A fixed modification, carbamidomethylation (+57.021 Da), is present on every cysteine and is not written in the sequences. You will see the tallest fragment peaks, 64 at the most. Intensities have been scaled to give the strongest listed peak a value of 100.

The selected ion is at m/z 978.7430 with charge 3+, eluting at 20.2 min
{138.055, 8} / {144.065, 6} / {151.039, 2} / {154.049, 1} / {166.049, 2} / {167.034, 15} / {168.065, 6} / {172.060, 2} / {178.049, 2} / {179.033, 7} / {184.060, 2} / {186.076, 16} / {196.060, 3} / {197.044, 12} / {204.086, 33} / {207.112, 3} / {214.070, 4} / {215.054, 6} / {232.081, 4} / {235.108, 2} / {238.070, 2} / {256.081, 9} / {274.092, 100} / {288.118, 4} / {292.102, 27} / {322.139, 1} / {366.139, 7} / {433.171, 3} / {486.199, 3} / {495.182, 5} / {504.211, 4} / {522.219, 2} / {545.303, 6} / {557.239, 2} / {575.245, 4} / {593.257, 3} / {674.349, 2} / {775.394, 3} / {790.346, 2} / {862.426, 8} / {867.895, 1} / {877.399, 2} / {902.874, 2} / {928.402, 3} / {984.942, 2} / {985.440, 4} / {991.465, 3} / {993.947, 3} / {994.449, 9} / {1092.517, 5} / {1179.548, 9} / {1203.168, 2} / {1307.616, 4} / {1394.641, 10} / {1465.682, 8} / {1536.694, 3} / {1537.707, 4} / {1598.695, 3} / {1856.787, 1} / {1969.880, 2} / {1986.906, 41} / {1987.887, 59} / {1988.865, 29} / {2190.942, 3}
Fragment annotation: 545.30 y4, 674.35 y5, 775.39 y6, 862.43 y7, 991.47 y8, 1092.52 y9, 1179.55 y10, 1307.62 y11, 1394.64 y12, 1465.68 y13, 235.11 b2, 322.14 b3, 522.22 b5, 593.26 b6, 1598.70 b15, 928.40 b17++, 867.90 y16-H2O++, 433.17 b4-H2O, 504.21 b5-H2O, 575.25 b6-H2O, 207.11 a2, 138.06 HexNAc fragment, 144.07 HexNAc fragment, 168.07 HexNAc-2H2O, 186.08 HexNAc-H2O, 204.09 HexNAc, 274.09 NeuAc-H2O, 292.10 NeuAc, 366.14 HexHexNAc, 993.95 Y0++, 288.12 int. SEA
Best hit: SFSEAASQSTESTERQEL, carrying O-linked sugar of composition HexNAc1Hex1NeuAc2 (+947.323 Da) at an undetermined site
Confidence in the match: 0.90
Alternative assignments: none

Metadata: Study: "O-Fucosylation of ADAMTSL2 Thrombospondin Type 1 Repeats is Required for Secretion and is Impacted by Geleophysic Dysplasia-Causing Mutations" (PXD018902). Species: Mus musculus. Sample conditions: strain: HEK293T (expression host); material: purified recombinant ADAMTSL2-Myc-6xHis protein. For digestion, chymotrypsin was used. Note that the data were acquired on Q Exactive with HCD fragmentation.